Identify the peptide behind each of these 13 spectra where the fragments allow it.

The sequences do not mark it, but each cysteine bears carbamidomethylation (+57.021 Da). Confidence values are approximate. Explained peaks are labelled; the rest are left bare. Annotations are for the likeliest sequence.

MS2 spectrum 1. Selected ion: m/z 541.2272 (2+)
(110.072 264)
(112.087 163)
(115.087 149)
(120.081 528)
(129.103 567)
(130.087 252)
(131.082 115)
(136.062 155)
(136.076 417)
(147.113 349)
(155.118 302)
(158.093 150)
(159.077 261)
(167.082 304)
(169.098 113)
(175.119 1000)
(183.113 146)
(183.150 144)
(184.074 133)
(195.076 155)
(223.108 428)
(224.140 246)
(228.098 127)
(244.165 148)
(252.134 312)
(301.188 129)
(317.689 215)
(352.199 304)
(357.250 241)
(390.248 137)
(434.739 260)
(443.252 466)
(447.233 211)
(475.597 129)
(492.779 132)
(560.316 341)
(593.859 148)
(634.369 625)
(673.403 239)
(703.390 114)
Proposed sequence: unidentified

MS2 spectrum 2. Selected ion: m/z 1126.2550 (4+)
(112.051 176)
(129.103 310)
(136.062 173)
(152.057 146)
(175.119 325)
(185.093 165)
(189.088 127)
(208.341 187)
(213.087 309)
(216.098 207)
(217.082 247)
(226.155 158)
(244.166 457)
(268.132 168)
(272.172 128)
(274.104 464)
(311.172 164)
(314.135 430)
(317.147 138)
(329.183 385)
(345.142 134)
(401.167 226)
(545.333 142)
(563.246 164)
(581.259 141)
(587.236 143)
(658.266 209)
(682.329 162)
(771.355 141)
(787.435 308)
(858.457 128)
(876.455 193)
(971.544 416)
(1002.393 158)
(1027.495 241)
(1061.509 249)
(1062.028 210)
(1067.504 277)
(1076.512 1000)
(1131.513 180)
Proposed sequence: unassigned

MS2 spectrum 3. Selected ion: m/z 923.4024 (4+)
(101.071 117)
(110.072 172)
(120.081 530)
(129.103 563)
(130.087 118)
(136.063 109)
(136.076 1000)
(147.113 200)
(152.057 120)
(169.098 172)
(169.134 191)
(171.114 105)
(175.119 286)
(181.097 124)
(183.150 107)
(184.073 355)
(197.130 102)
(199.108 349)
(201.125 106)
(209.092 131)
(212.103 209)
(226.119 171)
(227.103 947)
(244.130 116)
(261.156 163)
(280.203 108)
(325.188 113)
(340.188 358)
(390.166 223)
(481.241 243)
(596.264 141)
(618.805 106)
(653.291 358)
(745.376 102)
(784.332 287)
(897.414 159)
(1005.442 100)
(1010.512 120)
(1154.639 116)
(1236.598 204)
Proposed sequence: not identified

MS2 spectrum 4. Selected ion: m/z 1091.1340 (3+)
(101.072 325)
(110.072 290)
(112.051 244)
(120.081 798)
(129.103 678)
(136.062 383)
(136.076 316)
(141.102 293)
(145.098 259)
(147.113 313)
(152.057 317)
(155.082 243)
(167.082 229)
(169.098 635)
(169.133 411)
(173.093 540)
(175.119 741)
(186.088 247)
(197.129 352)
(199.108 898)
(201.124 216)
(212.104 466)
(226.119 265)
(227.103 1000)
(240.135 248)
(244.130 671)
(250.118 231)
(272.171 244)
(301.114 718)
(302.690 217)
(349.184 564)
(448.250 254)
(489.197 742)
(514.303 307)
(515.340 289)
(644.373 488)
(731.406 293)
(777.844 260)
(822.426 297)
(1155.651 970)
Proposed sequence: unknown

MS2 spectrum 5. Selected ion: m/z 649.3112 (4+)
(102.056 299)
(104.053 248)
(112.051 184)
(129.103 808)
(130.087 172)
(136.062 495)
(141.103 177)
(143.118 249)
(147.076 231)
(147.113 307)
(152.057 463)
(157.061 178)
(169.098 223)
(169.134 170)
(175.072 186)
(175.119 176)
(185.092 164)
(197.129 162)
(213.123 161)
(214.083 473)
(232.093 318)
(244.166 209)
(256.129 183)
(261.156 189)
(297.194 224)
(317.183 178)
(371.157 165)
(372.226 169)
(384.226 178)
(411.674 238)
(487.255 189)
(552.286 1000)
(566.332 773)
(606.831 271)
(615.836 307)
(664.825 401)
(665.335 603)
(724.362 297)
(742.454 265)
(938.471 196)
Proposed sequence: unidentified

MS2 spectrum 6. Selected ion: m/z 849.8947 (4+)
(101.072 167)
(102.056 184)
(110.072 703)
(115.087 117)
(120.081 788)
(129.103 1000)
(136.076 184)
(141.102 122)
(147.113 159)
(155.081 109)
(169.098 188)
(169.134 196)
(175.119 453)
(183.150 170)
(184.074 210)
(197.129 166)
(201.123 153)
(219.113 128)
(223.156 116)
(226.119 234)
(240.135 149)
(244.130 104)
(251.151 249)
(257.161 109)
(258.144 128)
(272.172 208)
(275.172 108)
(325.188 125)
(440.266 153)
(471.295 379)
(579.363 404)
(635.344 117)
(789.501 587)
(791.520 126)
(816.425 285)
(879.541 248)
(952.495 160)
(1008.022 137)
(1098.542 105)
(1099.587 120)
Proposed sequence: unidentified

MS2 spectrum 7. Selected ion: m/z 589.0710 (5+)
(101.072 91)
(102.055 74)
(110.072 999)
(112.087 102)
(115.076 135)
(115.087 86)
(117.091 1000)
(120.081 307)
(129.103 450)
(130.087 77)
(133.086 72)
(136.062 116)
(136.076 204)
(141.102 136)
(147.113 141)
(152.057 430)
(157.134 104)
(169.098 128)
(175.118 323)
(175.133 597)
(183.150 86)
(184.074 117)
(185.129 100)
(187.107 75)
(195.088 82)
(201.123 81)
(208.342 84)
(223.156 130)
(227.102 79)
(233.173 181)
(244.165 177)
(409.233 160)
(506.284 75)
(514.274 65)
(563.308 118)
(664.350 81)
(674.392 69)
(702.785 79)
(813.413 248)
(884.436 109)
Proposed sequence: no reliable match

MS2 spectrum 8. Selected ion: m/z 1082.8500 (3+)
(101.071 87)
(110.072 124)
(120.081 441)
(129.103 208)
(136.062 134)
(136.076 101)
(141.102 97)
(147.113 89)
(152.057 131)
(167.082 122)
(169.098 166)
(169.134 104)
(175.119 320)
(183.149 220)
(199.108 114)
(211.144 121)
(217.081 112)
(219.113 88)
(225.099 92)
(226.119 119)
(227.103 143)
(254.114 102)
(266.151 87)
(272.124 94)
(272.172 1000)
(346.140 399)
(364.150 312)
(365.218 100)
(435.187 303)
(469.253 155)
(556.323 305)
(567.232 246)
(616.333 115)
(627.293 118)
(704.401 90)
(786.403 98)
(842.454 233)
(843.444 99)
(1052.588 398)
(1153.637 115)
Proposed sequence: none found

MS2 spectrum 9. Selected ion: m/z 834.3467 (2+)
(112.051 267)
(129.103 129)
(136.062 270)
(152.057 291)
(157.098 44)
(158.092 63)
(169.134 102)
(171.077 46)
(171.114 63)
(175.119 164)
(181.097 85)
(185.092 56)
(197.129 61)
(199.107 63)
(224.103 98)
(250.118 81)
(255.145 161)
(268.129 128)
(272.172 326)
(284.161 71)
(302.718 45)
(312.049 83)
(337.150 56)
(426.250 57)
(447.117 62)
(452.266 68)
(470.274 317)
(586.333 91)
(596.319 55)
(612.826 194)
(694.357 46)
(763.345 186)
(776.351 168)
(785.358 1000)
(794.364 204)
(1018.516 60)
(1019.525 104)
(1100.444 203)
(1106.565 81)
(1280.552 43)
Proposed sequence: none found

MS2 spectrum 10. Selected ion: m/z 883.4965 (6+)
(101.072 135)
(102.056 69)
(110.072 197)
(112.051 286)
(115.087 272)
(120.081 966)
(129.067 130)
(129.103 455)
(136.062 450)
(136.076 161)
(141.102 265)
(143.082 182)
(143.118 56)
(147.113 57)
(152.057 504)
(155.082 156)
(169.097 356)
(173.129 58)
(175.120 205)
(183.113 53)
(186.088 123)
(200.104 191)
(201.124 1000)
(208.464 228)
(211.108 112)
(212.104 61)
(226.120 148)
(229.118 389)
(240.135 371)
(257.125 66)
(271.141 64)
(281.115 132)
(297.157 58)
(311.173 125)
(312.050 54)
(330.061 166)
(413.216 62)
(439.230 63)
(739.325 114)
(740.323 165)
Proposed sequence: unknown

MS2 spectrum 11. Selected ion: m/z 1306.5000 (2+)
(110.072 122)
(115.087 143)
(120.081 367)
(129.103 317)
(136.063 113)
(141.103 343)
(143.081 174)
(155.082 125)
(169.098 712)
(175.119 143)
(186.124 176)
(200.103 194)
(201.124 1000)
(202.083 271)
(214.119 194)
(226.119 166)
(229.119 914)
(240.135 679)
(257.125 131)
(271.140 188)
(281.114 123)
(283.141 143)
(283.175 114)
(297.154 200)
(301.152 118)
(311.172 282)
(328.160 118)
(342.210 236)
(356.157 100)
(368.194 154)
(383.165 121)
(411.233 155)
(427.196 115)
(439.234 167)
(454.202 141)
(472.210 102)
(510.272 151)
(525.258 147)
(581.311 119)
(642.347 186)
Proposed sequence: none found

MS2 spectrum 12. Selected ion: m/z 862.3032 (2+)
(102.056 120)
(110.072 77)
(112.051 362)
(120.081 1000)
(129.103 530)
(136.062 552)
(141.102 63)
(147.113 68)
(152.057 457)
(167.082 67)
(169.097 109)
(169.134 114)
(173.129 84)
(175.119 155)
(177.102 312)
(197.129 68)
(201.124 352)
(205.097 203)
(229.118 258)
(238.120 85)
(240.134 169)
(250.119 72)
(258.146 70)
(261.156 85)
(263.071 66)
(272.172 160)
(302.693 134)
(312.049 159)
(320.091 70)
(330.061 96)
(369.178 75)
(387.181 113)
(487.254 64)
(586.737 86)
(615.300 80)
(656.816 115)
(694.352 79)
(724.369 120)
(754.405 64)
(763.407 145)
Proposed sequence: unidentified

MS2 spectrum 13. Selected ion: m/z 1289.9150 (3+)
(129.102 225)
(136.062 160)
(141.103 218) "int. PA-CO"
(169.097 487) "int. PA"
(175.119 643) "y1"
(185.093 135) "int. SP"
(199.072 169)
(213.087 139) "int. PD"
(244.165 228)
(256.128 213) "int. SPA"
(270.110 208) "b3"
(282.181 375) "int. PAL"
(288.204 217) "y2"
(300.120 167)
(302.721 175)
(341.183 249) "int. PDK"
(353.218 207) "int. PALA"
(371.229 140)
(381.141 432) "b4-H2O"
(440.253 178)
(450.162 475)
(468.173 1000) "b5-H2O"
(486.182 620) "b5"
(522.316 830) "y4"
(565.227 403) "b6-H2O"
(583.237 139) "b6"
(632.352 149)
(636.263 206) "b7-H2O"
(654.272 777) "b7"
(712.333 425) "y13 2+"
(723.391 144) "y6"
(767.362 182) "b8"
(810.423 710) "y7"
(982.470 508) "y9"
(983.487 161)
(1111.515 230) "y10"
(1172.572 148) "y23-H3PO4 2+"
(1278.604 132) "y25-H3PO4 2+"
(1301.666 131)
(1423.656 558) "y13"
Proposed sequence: [-17.0265]-QGTESPALATSSTPDKPAS[+79.9663]LAAGNEPSQEGDSSNPHIR
Match probability: 85%
Modifications: cyclisation to pyroglutamate on the N-terminus and phosphorylation on S19 | Molecular formula: C156H248N47O66P | Mass error: -0.0 ppm | Backbone bonds with an ion: 13 of 37 | Protein's organism: Neurospora crassa

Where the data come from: The sample material stems from Neurospora crassa. The proteins were cleaved with trypsin. Data acquired on Q Exactive.